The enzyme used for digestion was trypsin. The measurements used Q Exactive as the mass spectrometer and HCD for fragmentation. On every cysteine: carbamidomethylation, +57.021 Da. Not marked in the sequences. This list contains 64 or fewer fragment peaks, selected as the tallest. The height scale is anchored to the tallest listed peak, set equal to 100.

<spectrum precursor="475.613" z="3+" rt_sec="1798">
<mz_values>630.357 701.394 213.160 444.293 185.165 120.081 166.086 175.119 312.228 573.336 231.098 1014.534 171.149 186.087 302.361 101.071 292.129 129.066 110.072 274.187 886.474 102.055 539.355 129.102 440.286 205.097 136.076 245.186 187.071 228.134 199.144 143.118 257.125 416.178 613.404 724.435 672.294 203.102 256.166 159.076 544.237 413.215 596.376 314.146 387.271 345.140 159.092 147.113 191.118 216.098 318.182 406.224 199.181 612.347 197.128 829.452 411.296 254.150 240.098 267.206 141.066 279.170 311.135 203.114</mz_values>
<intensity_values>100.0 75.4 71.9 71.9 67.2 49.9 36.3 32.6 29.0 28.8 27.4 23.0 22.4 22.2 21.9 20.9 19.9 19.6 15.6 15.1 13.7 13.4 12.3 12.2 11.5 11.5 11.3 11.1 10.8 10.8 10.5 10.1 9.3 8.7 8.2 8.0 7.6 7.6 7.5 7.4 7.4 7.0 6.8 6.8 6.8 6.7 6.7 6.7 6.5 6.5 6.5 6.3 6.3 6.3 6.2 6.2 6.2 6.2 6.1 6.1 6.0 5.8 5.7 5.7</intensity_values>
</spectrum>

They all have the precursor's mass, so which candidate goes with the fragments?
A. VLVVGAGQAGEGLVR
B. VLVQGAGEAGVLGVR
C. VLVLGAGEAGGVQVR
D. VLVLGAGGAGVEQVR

Answer: A
Counting the matched b and y ions gives 16 for A, 6 for B, 4 for C and 5 for D.

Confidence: 99%
Identified fragments:
- 101.071: imm Q
- 102.055: imm E
- 129.066: internal GA
- 159.076: internal GE-CO
- 171.149: internal VV-CO
- 175.119: y1
- 185.165: a2
- 186.087: internal GQ
- 187.071: internal GE
- 199.144: internal VV
- 213.160: b2
- 228.134: internal VGA
- 256.166: internal VVG
- 257.125: internal AGQ
- 274.187: y2
- 312.228: b3
- 314.146: internal GAGQ
- 387.271: y3
- 406.224: y8-H2O^2+
- 411.296: b4
- 444.293: y4
- 539.355: b6
- 573.336: y5
- 596.376: b7
- 612.347: y6-H2O
- 630.357: y6
- 701.394: y7
- 724.435: b8
- 829.452: y8
- 886.474: y9
- 1014.534: y11